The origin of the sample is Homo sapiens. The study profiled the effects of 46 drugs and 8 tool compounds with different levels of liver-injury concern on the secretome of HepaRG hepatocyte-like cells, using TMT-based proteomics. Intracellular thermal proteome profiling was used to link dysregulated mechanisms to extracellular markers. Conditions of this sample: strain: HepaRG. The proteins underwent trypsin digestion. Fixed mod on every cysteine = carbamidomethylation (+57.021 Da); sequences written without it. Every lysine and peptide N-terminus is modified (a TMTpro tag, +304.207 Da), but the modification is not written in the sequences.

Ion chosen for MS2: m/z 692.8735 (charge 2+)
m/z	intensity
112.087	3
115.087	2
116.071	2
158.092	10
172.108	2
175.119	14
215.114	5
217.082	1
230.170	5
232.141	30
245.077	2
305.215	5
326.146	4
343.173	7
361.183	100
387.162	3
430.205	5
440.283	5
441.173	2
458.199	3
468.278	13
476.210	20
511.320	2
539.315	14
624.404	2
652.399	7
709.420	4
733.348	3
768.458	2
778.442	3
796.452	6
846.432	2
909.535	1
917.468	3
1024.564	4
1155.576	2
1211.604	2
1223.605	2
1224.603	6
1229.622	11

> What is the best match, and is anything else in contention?
YAIGSLN[+0.9840]EGR
Conf.: very high
Runners-up: -

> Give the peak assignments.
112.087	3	imm. R-NH3
115.087	2	unassigned
116.071	2	unassigned
158.092	10	y1-NH3
172.108	2	unassigned
175.119	14	y1
215.114	5	y2-NH3
217.082	1	int. N[+0.9840]E-CO
230.170	5	unassigned
232.141	30	y2
245.077	2	int. N[+0.9840]E
305.215	5	tag ion
326.146	4	unassigned
343.173	7	y3-H2O
361.183	100	y3
387.162	3	unassigned
430.205	5	unassigned
440.283	5	a1
441.173	2	unassigned
458.199	3	y4-H2O
468.278	13	b1
476.210	20	y4
511.320	2	a2
539.315	14	b2
624.404	2	a3
652.399	7	b3
709.420	4	b4
733.348	3	y7
768.458	2	a5
778.442	3	b5-H2O
796.452	6	b5
846.432	2	y8
909.535	1	b6
917.468	3	y9
1024.564	4	b7
1155.576	2	unassigned
1211.604	2	unassigned
1223.605	2	unassigned
1224.603	6	unassigned
1229.622	11	unassigned

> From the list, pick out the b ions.
b1, b2, b3, b4, b5, b6 and b7.

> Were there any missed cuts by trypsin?
No site was missed.

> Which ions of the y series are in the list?
y1, y2, y3, y4, y7, y8 and y9.